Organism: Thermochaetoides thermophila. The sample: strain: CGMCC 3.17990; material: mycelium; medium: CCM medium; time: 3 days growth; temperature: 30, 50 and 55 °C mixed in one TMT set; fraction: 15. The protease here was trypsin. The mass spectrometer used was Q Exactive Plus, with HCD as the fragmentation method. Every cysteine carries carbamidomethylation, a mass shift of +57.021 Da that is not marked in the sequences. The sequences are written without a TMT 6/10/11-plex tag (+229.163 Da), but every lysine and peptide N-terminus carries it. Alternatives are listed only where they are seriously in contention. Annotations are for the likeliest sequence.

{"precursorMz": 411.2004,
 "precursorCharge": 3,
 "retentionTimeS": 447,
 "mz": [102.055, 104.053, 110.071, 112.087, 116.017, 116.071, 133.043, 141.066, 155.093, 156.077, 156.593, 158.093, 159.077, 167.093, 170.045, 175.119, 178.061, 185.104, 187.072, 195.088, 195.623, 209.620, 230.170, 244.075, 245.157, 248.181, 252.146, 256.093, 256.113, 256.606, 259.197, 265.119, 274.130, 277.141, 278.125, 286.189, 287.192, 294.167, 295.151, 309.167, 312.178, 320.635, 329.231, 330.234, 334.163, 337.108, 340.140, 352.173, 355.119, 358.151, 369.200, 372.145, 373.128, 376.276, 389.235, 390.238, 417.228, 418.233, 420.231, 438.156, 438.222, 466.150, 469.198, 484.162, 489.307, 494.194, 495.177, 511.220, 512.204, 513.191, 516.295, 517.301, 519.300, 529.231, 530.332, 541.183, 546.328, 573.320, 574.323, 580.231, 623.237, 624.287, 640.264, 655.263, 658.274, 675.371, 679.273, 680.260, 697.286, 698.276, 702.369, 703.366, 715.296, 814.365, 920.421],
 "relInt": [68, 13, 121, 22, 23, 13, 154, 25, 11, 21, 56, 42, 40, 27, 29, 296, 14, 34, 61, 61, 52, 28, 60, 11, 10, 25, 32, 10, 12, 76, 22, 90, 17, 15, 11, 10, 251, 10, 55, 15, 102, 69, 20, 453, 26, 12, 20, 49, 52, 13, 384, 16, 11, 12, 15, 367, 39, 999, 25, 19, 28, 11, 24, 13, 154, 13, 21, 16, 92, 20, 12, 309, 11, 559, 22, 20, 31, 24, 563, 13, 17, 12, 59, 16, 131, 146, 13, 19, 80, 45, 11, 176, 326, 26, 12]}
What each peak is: y1+ +R 175.119 | y2+ +H 312.178 | y2++ 156.593 | y3+ +G 369.200 | y3++ 185.104 | y4+ +C 529.231 | y4++ 265.119 | y5+ +E 658.274 | y6+ +G 715.296 | y6++ 358.151 | y7+ +V 814.365 | b1+ +G 287.192 | b2+ +M 418.233 | b3+ +V 517.301 | b4+ +G 574.323 | b5+ +E 703.366 | b7+ +CG 920.421 | y1-NH3+ 158.093 | y2-H2O+ 294.167 | y2-NH3+ 295.151 | y3-NH3+ 352.173 | y4-H2O+ 511.220 | y4-NH3+ 512.204 | y4-NH3++ 256.606 | y5-H2O+ 640.264 | y5-H2O++ 320.635 | y6-H2O+ 697.286 | a1+ 259.197 | a2+ 390.238 | a3+ 489.307 | a4+ 546.328 | a5+ 675.371 | internal-GE-CO 159.077 | internal-GH-CO 167.093 | internal-GE 187.072 | internal-GH 195.088 | internal-CGH 355.119 | internal-ECGH 484.162 | Imm-E 102.055 | Imm-M 104.053 | Imm-H 110.071 | Imm-R-NH3 112.087 | Imm-C(cam) 133.043 | cleaved tag 230.170
Peptide call: GMVGECGHR
Match confidence: firm
Modified residues: only the fixed ones | Chemical formula: C46[13C]4H83N16[15N]O15S2 | Calculated mass: 1230.5801 Da | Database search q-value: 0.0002 | Observed mass: 1230.579 Da